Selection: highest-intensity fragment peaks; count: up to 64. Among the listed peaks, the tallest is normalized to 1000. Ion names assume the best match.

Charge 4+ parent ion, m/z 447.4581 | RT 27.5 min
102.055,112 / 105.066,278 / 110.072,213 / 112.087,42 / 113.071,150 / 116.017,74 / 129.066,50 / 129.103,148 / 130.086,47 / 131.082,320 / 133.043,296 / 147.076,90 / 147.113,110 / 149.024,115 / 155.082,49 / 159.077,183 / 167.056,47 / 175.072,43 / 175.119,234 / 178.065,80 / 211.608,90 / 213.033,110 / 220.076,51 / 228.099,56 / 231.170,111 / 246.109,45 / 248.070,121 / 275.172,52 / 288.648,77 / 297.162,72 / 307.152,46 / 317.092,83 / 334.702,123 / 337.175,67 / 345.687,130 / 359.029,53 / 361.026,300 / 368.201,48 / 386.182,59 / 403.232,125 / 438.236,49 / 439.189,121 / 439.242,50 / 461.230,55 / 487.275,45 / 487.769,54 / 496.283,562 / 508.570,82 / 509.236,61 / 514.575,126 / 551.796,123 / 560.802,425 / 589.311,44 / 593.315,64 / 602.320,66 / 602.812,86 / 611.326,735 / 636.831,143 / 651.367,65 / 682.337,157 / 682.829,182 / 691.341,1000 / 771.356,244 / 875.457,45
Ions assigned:
  102.055 Imm-E
  110.072 Imm-H
  112.087 Imm-R-NH3
  131.082 a2
  133.043 Imm-C(cam)
  147.076 internal-SS-CO
  159.077 b2
  175.072 internal-SS
  175.119 y1
  220.076 internal-SC[Carbamidomethyl]-CO
  228.099 b3-H2O
  246.109 b3
  248.070 internal-SC[Carbamidomethyl]
  334.702 y5++
  386.182 y12++++
  403.232 y6++
  438.236 y7-NH3++
  461.230 y11+++
  487.275 y8-H2O++
  487.769 y8-NH3++
  496.283 y8++
  514.575 y12+++
  551.796 y9-H2O++
  560.802 y9++
  602.320 y10-H2O++
  602.812 y10-NH3++
  611.326 y10++
  651.367 y5-NH3
  682.337 y11-H2O++
  682.829 y11-NH3++
  691.341 y11++
  771.356 y12++
  875.457 y7-NH3
Peptide call: ASSC[Carbamidomethyl]C[Carbamidomethyl]TEVSHHISRR 99%
Mods: carbamidomethylation on C4 and carbamidomethylation on C5
Chemical formula: C69H115N27O25S2
Calculated mass: 1785.7999 Da
Mass error: +1.9 ppm
Matched intensity: 68%
Backbone bonds with an ion: 9 of 14
Protein: C-C motif chemokine 28 (CCL28, Q9NRJ3)
Location: 27-41
Organism: Homo sapiens
Observed mass: 1785.803 Da

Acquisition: The sample is from Homo sapiens. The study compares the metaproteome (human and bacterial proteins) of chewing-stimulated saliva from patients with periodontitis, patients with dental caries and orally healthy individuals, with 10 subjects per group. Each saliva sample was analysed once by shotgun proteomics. Recorded for this sample: material: stimulated saliva; extract: LysC and trypsin digest; method: nano-LC C18 reversed phase, Q Exactive HF, top12 DDA HCD. Acquired with HCD fragmentation.